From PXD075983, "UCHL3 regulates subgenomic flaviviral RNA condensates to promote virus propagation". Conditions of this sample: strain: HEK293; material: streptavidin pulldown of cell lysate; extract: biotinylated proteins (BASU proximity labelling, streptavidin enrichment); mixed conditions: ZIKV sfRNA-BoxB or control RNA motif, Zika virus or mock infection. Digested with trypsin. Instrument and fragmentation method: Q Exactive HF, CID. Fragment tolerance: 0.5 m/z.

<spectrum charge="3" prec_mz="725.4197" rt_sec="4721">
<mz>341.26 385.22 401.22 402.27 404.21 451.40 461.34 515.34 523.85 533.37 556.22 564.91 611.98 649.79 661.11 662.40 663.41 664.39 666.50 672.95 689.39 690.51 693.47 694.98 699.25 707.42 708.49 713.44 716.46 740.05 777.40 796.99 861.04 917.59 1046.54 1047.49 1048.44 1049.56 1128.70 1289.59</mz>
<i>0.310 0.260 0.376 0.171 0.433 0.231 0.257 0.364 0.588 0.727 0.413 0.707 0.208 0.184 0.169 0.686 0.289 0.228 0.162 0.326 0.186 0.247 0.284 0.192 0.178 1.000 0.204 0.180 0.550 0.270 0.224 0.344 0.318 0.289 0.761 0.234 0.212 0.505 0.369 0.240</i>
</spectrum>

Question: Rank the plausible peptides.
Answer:
* NLLIQNK[TMTpro]PGDDPNK[TMTpro] (0.99)

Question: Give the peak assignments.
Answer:
451.40 y1
662.40 y3
777.40 y4
1046.54 y7
523.85 y7^2
740.05 y8^2
796.99 y9^2
861.04 y10^2
917.59 y11^2
611.98 y11^3
649.79 y12^3
341.26 b3
1128.70 b7
564.91 b7^2
699.25 b10^2
690.51 b10-H2O^2
663.41 y3 iso1
1047.49 y7 iso1

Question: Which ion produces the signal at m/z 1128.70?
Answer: The ion b7 accounts for m/z 1128.70: the first 7 residues (NLLIQNK), charge 1+.

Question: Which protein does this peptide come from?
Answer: Nuclear pore complex protein Nup214 (NUP214, P35658), residues 66 to 79.